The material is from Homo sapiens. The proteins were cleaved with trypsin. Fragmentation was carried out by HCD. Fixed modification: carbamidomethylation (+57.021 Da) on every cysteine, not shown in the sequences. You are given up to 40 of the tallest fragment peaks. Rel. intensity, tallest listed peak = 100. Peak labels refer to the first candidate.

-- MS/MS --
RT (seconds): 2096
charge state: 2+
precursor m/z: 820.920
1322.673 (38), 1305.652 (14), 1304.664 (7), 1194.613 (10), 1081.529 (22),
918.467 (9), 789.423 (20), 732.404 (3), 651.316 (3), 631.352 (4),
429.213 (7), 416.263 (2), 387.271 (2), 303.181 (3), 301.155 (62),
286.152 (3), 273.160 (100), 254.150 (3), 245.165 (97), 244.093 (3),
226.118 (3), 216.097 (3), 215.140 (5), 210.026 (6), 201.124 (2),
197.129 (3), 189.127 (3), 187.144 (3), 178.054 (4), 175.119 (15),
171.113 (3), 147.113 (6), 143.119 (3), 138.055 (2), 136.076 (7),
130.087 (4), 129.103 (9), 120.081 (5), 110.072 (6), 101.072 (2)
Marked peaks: 175.12 [y1], 303.18 [y2], 416.26 [y3], 631.35 [y5], 732.40 [y6], 789.42 [y7], 918.47 [y8], 1081.53 [y9], 1194.61 [y10], 1322.67 [y11], 286.15 [y2-NH3], 1304.66 [y11-H2O], 1305.65 [y11-NH3], 301.16 [b2-H2O], 429.21 [b3-H2O], 216.10 [int. SQ], 101.07 [immonium Q], 136.08 [immonium Y]
Putative peptide: (ac)-IYQIYEGTSQIQR
Confidence: confident
Formula: C73H113N19O24 | Theoretical neutral mass: 1639.8206 Da | Matched intensity: 46% | Cleavages seen: 10 of 12 | From protein: Medium-chain specific acyl-CoA dehydrogenase, mitochondrial (ACADM, P11310) | Residues: 396-408 | Residues the ladder does not order: I1-Y2, S9-Q10